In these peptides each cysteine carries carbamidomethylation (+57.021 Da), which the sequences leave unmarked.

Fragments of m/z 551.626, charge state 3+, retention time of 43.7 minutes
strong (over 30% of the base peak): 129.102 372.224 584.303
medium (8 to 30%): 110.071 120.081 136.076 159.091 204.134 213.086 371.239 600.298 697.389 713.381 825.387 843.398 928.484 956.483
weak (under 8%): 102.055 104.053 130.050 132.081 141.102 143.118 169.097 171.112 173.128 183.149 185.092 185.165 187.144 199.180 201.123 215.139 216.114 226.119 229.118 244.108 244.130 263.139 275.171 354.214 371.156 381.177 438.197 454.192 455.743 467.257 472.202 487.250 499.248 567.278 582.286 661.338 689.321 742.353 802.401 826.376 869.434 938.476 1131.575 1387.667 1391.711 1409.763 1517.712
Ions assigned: y2 +GK at 204.134; y3 +A at 275.171; y4 +P at 372.224; y5 +D at 487.250; y5 2+ at 244.130; y6 +P at 584.303; y7 +I at 697.389; y14 at 1409.763; b2 +GW at 244.108; b7 at 742.353; b8 +T at 843.398; b9 +I at 956.483; y1-H2O at 129.102; y4-H2O at 354.214; y6-NH3 at 567.278; b8-H2O at 825.387; b8-NH3 at 826.376; b9-H2O at 938.476; a2 at 216.114; a9 at 928.484; int PA-CO at 141.102; int PA at 169.097; int PD-CO at 185.092; int TI-CO at 187.144; int PD at 213.086; int TI at 215.139; int PAG at 226.119; int PGSE at 371.156; int PDPA at 381.177; int PDPAG at 438.197; int PGSET at 472.202; imm. E at 102.055; imm. W at 159.091
Candidate: GWKPGSETIIPDPAGK (very strong, 99%)
PTMs: none | Molecular formula: C75H117N19O23 | Calculated monoisotopic mass: 1651.8570 Da | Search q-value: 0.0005 | Protein: Peroxiredoxin-4 (Prdx4, O08807) | Taxon: Mus musculus | Order not fixed by the main ion series: G1-W2, K3-E7, G15-K16

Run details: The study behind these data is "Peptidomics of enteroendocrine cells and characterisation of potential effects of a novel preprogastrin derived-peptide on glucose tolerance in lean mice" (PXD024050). Species: Mus musculus. Peptidomics of mouse enteroendocrine cells (FACS-purified NeuroD1/YFP-positive cells), gastrointestinal tissue and primary intestinal culture supernatants to identify novel gut-derived peptides. Designs include regional comparison along the gut, basal versus forskolin/IBMX/glucose-stimulated secretion, and lean versus high fat diet-fed mice. Selected candidate peptides were then tested in vivo for effects on glucose tolerance. Protease treatment was omitted before the peptides were measured. For these measurements the instrument was Q Exactive.